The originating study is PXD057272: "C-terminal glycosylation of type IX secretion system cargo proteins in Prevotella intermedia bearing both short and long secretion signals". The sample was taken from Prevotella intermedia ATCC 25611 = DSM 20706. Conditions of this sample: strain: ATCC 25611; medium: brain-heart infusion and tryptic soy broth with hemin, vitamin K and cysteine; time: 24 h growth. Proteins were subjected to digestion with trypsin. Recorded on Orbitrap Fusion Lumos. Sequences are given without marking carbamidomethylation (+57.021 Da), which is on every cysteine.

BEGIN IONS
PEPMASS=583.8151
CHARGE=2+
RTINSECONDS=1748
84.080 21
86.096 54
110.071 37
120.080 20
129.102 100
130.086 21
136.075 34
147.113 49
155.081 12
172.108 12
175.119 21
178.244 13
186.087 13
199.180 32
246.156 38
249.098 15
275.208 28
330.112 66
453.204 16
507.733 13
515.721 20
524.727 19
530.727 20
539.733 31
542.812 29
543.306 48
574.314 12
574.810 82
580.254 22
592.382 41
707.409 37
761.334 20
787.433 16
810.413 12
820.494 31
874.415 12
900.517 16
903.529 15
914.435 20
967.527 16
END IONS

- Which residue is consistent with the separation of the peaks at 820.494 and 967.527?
  gap=147.033; residue=methionine (M) with oxidation; residue mass=147.035

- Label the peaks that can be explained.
  129.102 y1-18 | 574.810 precursor-18(2+) | 330.112 b3-17 | 86.096 immonium L/I | 147.113 y1 | 592.382 y5 | 707.409 y6 | 820.494 y7 | 275.208 y2 | 84.080 immonium K-17 | 130.086 y1-17 | 120.080 immonium F | 761.334 b7-18 | 967.527 y8 | 903.529 y8-64 | 172.108 a2 | 874.415 b8-18

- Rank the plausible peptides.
  1) QAM[+15.9949]LDGFLKK, confident, 99%

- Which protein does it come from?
  DNA helicase RecQ (recQ, A0A0S3ULC6), residues 475 to 484; number of other genes with the same peptide: 1.

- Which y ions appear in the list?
  y1, y2, y5, y6, y7 and y8.

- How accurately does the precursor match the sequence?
  Compared with the calculated m/z (583.8155), the error amounts to -0.8 ppm.

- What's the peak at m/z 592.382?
  m/z 592.382, ion y5, the last 5 residues (GFLKK), charge 1+.